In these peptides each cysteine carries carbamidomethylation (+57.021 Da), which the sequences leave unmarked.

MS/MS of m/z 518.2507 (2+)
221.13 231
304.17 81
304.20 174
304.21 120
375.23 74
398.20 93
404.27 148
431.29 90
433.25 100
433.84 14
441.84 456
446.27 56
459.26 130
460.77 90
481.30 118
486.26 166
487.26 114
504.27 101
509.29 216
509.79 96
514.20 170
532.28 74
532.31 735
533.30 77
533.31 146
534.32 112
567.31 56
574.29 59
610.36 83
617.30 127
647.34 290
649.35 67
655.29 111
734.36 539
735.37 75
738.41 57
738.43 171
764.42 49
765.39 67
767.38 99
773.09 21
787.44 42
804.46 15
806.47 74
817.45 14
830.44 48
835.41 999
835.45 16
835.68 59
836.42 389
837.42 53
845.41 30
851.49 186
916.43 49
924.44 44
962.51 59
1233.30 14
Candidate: SLTSDVEER
Confidence: 0.99
Precursor mass error: -1.1 ppm; Matched intensity: 46%; Backbone bonds with an ion: 6 of 8; Taxon: Saccharomyces cerevisiae
What each peak is:
835.41 y7
532.31 y4
734.36 y6
647.34 y5
509.29 precursor-H2O²⁺
304.20 y2
514.20 y4-H2O
486.26 b5-H2O
504.27 b5
433.25 y3
533.30 y4 isotope
735.37 y6 isotope
817.45 y7-H2O

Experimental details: Origin (species): Saccharomyces cerevisiae. Conditions of this sample: strain: BY4741; material: isolated vacuoles; genotype: vps35 deletion; time: stationary phase. Digestion enzyme: trypsin. Low-resolution MS/MS; allow 0.5 m/z on fragment masses.